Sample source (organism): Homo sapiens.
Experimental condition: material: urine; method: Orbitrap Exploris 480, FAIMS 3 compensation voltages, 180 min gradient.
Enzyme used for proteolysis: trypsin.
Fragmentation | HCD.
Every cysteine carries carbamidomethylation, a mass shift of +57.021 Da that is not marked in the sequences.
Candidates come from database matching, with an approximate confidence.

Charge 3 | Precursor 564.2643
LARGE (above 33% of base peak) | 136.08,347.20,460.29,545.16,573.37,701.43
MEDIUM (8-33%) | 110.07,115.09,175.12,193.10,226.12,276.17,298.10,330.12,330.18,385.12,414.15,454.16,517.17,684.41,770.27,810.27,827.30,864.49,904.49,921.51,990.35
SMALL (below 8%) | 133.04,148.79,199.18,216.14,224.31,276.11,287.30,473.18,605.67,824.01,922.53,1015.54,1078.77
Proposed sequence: SCHCPQGYQLLATR (99%)
Molecular formula: C70H111N23O22S2
Mass error: -0.3 ppm
Explained intensity: 81%
Cleavages seen: 10 of 13
Protein match: EGF-containing fibulin-like extracellular matrix protein 2 (EFEMP2, O95967)
Position in protein: 266-279
Protein's organism: Homo sapiens
Measured neutral mass: 1689.771 Da
Residues whose order the peaks leave open: S1-H3, P5-Q6
Peaks accounted for:
ion	m/z
imm H	110.07
imm C(cam)	133.04
imm Y	136.08
y1	175.12
internal PQ	226.12
y2	276.17
internal CH	298.10
y3-NH3	330.18
y3	347.20
b3	385.12
b7++	414.15
y4	460.29
a4	517.17
b4	545.16
y5	573.37
y6-NH3	684.41
y6	701.43
b6	770.27
b7-NH3	810.27
b7	827.30
y7	864.49
y8-NH3	904.49
y8	921.51
b8	990.35